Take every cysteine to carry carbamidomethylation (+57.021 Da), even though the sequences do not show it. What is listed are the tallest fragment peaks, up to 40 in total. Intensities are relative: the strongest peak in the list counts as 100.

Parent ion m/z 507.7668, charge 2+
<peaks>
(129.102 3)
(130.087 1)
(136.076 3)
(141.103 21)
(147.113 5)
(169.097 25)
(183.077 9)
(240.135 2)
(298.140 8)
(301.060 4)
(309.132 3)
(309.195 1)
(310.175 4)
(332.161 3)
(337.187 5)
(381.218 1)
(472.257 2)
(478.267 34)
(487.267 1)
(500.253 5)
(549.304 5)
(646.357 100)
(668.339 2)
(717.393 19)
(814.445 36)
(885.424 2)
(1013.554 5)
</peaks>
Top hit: (ac)-SAPAPAPAYK
Probability correct: 99%
Alternatives: n/a
Mass error: +0.8 ppm; Intensity explained: 94%; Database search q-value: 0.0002; Observed mass: 1013.519 Da; Order not fixed by the main ion series: S1-A2
Peak labels: 147.113: y1 +K | 310.175: y2 +Y | 381.218: y3 +A | 478.267: y4 +P | 549.304: y5 +A | 646.357: y6 +P | 717.393: y7 +A | 814.445: y8 +P | 298.140: b3 +(ac)-SAP | 129.102: y1-18 | 130.087: y1-17 | 183.077: b2-18 | 141.103: internal AP-28 | 169.097: internal AP | 240.135: internal APA | 332.161: internal PAY | 337.187: internal APAP | 500.253: internal PAPAY | 136.076: immonium Y

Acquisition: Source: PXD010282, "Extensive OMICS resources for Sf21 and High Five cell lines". The study covers Spodoptera frugiperda and Trichoplusia ni. Sample conditions: strain: High Five; material: cells; extract: tryptic peptides, high pH reversed-phase prefractionated; method: MaxQuant Andromeda peak list, HCD FTMS. The sample was digested using trypsin. Peaks come from MaxQuant's processed lists, in which most multiply charged fragments are given as 1+.